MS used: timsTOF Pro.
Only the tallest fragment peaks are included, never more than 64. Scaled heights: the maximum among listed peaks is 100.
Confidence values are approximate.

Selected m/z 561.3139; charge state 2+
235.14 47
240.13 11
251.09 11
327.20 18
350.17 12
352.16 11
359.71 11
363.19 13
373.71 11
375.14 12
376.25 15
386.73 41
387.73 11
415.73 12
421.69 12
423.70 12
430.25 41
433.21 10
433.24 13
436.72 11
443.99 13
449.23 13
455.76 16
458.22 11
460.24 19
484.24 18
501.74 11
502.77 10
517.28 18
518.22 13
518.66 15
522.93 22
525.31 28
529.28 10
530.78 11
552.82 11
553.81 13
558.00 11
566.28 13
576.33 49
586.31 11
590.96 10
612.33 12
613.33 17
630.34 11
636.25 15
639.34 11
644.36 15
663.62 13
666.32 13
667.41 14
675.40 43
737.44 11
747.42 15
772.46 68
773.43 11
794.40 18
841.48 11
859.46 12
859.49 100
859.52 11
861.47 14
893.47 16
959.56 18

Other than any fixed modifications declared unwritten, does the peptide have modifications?
Nope.

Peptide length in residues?
10 amino acid residues.

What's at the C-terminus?
It is lysine (K).

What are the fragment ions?
235.14 = a2 | 350.17 = b3 | 376.25 = y3 | 386.73 = y7++ | 430.25 = y8++ | 525.31 = internal PVAEK | 576.33 = y5 | 675.40 = y6 | 772.46 = y7 | 841.48 = y8-H2O | 859.49 = y8

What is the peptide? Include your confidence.
YVSPVAEKTK
Chance of being right: 99%

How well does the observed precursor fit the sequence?
By calculation the m/z is 561.3137, which means an error of +0.4 ppm.